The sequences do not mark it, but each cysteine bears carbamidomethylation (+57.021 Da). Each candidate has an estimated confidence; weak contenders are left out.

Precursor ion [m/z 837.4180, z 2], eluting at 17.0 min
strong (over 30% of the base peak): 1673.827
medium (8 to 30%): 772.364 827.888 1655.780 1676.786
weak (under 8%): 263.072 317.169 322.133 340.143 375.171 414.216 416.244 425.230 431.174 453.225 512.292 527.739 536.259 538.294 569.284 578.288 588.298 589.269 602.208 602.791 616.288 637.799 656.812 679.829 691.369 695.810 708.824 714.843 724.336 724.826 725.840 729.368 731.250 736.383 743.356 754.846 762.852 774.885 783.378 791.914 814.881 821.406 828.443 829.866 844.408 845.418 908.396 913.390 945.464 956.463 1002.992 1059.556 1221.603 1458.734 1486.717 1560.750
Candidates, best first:
1. AMHIYLDDKGNVQGL, very high, 99%
Formula: C73H116N20O23S
Monoisotopic mass: 1672.8243 Da
Precursor error: -1.7 ppm
Bonds covered: 8 of 14
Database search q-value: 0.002
Protein match: Formate--tetrahydrofolate ligase (fhs, B2UN63)
Cleavage: one end was not made by the enzyme
Peak identities: b3-H2O 322.133; b3 340.143; y4 416.244; a4 425.230; b4 453.225; y11-NH3(2+) 602.791; b5 616.288; b6 729.368; y13(2+) 736.383; b13(2+) 743.356; b14-H2O(2+) 762.852; b7 844.408; y9 945.464; y11 1221.603; precursor 1673.827

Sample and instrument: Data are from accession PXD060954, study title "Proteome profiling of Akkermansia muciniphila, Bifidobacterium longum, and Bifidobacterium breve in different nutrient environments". The sample was sourced from Akkermansia muciniphila ATCC BAA-835. Sample details: strain: ATCC BAA-835; treatment: monoculture; medium: BHI base medium; material: cell pellet; time: 24 h. Proteolytic enzyme: trypsin. Note that the instrument was timsTOF Pro.